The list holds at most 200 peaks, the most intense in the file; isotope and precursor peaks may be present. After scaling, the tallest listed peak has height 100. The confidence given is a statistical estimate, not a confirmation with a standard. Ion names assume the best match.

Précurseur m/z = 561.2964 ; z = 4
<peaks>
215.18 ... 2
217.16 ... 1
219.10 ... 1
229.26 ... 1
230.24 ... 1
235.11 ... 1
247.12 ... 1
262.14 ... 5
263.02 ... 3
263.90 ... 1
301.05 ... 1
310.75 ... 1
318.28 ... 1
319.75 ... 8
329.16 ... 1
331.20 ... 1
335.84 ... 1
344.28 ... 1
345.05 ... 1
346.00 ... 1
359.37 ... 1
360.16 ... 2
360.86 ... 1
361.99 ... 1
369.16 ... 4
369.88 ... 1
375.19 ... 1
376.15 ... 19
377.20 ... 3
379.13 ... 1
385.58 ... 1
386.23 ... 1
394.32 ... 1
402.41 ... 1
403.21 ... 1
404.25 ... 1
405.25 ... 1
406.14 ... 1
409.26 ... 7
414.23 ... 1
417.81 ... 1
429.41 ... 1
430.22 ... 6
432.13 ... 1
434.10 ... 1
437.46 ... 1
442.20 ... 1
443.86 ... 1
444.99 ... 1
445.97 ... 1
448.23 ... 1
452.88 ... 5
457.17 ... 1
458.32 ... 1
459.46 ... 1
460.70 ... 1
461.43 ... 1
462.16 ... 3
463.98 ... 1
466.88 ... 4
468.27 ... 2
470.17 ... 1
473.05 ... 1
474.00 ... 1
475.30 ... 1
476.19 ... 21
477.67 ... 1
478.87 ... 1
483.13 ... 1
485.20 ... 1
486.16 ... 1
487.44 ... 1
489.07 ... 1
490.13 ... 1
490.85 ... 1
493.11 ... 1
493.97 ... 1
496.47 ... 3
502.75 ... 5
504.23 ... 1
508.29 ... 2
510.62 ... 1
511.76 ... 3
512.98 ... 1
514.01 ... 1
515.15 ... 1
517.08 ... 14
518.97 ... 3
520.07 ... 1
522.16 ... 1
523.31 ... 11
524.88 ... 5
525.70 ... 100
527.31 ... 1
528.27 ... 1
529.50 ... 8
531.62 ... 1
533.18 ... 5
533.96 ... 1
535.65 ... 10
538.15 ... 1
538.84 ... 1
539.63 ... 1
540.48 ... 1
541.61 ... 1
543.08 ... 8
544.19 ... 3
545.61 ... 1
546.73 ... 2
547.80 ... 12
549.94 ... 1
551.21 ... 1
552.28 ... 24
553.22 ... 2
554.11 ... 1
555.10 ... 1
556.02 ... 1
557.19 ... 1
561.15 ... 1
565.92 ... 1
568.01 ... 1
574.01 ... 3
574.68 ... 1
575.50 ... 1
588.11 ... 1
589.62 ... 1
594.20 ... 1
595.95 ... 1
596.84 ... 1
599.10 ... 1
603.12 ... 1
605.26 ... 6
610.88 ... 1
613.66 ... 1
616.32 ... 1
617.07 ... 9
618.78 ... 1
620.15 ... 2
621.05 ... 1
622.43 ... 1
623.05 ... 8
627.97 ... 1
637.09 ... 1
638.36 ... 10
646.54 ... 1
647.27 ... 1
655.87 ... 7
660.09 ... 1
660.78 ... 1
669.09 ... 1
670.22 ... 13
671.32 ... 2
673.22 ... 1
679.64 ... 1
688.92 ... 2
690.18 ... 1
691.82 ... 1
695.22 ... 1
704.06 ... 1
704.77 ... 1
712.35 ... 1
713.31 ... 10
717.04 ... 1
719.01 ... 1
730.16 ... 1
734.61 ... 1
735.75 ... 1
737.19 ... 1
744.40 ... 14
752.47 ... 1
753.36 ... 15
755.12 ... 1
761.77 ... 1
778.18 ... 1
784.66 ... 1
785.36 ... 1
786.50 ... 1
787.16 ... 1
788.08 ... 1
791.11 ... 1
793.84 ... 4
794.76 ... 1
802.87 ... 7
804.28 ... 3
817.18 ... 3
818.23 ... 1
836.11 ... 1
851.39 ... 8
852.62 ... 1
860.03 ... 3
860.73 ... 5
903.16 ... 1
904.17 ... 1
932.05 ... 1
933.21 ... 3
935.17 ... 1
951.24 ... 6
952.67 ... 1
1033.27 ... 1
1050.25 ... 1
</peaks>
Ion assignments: 376.15: y1; 523.31: y2; 262.14: y2++; 638.36: y3; 319.75: y3++; 369.16: y4++; 462.16: y6++; 547.80: y8++; 605.26: y9++; 655.87: y10++; 713.31: y11++; 670.22: b4; 753.36: b12++; 802.87: b13++; 744.40: b12-H2O++; 851.39: b14-H2O++; 377.20: y1 13C; 671.32: b4 13C
Peptide call: [TMT6plex]-VIDIFDTDGNGEVDFK[TMT6plex] [99%]
Modifications: a TMT 6/10/11-plex tag on the N-terminus and a TMT 6/10/11-plex tag on K16 | Chemical formula: C95[13C]8H158N20[15N]2O33 | Monoisotopic mass: 2241.1571 Da | Precursor error: -0.3 ppm | Explained intensity: 29% | Cleavages seen: 10 of 15 | From protein: Calcineurin subunit B type 1 (Ppp3r1, Q63810) | Protein positions: 58-73 | Protein's organism: Mus musculus | Precursor neutral mass: 2241.156 Da | Order not fixed by the main ion series: V1-I4, G9-N10, G11-E12

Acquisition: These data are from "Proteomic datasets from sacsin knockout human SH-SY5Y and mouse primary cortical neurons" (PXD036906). Sample from Mus musculus. Digest: trypsin. The fragmentation method was CID. Fragment m/z values are accurate only to about 0.5.